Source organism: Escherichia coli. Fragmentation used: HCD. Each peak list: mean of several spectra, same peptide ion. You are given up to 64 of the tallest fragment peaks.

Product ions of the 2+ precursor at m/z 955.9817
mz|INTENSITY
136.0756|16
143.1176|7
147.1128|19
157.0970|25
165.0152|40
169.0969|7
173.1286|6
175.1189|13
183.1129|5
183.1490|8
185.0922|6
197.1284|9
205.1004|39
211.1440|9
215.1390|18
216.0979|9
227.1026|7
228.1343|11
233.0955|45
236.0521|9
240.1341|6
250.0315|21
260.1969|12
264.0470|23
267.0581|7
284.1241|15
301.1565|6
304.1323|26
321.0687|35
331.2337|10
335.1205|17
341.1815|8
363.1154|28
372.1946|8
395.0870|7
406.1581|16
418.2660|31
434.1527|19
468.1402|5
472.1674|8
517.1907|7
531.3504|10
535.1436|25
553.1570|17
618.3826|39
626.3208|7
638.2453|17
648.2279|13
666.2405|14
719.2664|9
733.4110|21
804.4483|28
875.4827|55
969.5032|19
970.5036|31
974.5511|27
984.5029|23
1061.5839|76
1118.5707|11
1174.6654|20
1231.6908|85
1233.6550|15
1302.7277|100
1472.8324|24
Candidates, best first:
  TMAC[+31.9898]GIAGLSVAADSLSAIK (prob. 0.99)
Calculated mass: 1909.9489 Da | Explained intensity: 51% | Species: Escherichia coli
Fragment assignments: 147.1128 [y1]; 260.1969 [y2]; 331.2337 [y3]; 418.2660 [y4]; 531.3504 [y5]; 618.3826 [y6]; 733.4110 [y7]; 804.4483 [y8]; 875.4827 [y9]; 974.5511 [y10]; 1061.5839 [y11]; 1174.6654 [y12]; 1231.6908 [y13]; 1302.7277 [y14]; 1472.8324 [y16]; 233.0955 [b2]; 304.1323 [b3]; 205.1004 [a2]